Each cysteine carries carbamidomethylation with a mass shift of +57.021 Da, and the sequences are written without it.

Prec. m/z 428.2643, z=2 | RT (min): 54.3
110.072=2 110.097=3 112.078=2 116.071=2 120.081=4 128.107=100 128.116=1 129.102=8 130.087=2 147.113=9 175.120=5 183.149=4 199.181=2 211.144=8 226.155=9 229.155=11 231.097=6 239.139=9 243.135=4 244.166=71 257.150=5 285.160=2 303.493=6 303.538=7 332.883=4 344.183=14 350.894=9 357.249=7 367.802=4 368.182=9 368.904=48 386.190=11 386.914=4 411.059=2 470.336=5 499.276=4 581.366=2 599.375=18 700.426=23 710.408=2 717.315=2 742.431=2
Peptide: (ac)-LTELLPK (high, 85%); something else (very low, 15%)
Elemental formula: C40H70N8O12
Monoisotopic mass: 854.5113 Da
Share of listed intensity explained: 75%
Bond coverage: 6 of 6
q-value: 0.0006
Precursor neutral mass: 854.514 Da
Residues the ladder does not order: none
Peak annotations: y1 147.113, y2 244.166, y3 357.249, y4 470.336, y5 599.375, y6 700.426, b2 257.150, b3 386.190, b4 499.276, y1-H2O 129.102, y1-NH3 130.087, y2-H2O 226.155, y5-H2O 581.366, b2-H2O 239.139, b3-H2O 368.182, a1 128.107, a2 229.155, int LP-CO 183.149, int LP 211.144, int TE 231.097, int EL 243.135, int TEL 344.183

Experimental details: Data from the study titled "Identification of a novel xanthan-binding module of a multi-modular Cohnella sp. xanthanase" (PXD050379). Taxonomy: Cohnella sp. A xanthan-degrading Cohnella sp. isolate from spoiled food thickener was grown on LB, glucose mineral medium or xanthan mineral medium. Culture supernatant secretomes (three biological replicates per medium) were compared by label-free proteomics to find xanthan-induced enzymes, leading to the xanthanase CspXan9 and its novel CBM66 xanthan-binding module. The digest was prepared with trypsin. Spectra from Q Exactive HF, fragmentation method HCD.